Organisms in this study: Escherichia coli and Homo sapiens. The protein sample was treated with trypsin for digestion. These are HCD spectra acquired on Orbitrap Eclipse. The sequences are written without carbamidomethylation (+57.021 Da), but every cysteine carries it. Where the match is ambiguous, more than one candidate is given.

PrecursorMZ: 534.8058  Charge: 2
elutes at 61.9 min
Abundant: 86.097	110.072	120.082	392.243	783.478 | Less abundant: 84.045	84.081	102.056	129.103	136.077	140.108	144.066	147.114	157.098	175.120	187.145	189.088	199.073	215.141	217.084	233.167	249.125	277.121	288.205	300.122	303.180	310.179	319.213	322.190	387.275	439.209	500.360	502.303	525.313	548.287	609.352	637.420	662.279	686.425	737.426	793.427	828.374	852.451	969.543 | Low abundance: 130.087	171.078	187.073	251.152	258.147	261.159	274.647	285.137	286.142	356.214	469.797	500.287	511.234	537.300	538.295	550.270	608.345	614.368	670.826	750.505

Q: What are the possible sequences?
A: VGEPK(prop)DVIR (confidence 0.90)

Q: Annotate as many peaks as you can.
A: 84.045 = immonium E-H2O; 86.097 = immonium L/I; 102.056 = immonium E; 129.103 = a2; 157.098 = b2; 175.120 = y1; 258.147 = a3; 286.142 = b3; 288.205 = y2; 387.275 = y3; 392.243 = y6^2+; 502.303 = y4; 686.425 = y5; 783.478 = y6; 969.543 = y8